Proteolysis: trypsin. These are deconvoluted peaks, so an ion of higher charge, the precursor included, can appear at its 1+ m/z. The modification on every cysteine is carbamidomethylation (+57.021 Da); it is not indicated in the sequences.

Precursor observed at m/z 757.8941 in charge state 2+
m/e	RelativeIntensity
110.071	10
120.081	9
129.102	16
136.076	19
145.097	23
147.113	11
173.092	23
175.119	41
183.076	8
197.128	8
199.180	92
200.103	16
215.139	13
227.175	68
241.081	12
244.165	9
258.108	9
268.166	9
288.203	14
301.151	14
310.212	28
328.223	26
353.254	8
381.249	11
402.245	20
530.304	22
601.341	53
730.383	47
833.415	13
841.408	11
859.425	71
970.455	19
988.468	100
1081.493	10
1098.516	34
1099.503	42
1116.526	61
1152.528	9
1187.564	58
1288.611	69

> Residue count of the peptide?
It contains 13 residues.

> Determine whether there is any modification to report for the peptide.
Nope.

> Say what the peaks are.
175.119 is y1, 288.203 is y2, 402.245 is y3, 530.304 is y4, 601.341 is y5, 730.383 is y6, 859.425 is y7, 988.468 is y8, 1116.526 is y9, 1187.564 is y10, 1288.611 is y11, 227.175 is b2, 328.223 is b3, 841.408 is y7-H2O, 970.455 is y8-H2O, 1098.516 is y9-H2O, 1099.503 is y9-NH3, 310.212 is b3-H2O, 381.249 is b4-H2O, 199.180 is a2, 145.097 is int TA-CO, 173.092 is int TA, 197.128 is int LT-H2O, 200.103 is int AQ, 215.139 is int LT, 258.108 is int QE, 301.151 is int TAQ

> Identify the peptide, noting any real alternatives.
LLTAQEEEAQNLR, 0.99